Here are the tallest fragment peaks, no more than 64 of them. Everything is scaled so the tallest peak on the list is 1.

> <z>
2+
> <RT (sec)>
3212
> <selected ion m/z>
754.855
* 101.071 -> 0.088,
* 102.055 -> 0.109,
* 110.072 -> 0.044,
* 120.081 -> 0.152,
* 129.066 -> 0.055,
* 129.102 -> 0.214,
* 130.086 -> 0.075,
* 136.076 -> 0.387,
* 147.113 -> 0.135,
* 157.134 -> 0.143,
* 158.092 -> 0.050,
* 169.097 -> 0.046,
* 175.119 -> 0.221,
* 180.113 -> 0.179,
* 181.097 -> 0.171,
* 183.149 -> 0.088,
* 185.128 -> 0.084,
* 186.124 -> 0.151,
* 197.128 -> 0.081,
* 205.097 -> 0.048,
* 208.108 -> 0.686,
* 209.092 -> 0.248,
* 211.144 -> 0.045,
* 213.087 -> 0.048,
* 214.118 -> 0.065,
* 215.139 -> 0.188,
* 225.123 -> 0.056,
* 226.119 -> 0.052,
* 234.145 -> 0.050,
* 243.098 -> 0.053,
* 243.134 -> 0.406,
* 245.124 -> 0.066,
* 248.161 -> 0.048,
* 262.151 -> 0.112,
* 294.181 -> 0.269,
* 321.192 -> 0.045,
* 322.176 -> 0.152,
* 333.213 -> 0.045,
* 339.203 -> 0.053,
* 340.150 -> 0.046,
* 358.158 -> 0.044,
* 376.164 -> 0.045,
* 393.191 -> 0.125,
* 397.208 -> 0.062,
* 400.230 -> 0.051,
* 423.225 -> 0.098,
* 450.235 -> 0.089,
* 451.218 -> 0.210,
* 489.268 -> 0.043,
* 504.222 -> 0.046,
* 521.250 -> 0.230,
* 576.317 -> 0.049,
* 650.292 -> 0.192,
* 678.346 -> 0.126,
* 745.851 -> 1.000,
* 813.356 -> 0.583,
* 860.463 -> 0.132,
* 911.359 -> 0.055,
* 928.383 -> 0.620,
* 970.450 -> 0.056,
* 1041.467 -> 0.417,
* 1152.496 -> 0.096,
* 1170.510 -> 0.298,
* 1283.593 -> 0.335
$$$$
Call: QPIELDYEQMSR [99%]
Chemical formula: C64H101N17O23S
Explained intensity: 75%
Backbone bonds with an ion: 10 of 11
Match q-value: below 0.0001
Observed mass: 1507.695 Da
Peak assignments: 101.071 a1, 102.055 imm. E, 136.076 imm. Y, 158.092 y1-17, 175.119 y1, 183.149 internal-PI-28, 208.108 b2-18, 209.092 b2-17, 211.144 internal-PI, 215.139 internal-IE-28, 225.123 internal-IE-18, 226.119 b2, 243.134 internal-IE, 245.124 y2-17, 262.151 y2, 321.192 b3-18, 322.176 b3-17, 339.203 b3, 340.150 internal-ELD-18, 358.158 internal-ELD, 376.164 y3-17, 393.191 y3, 450.235 b4-18, 451.218 b4-17, 504.222 y4-17, 521.250 y4, 650.292 y5, 678.346 b6-18, 745.851 p-18^2, 813.356 y6, 911.359 y7-17, 928.383 y7, 970.450 b8-18, 1041.467 y8, 1152.496 y9-18, 1170.510 y9, 1283.593 y10

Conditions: Species sampled: Drosophila melanogaster. The protease used was trypsin. The mass spectrometer used was Q Exactive, with HCD as the fragmentation method.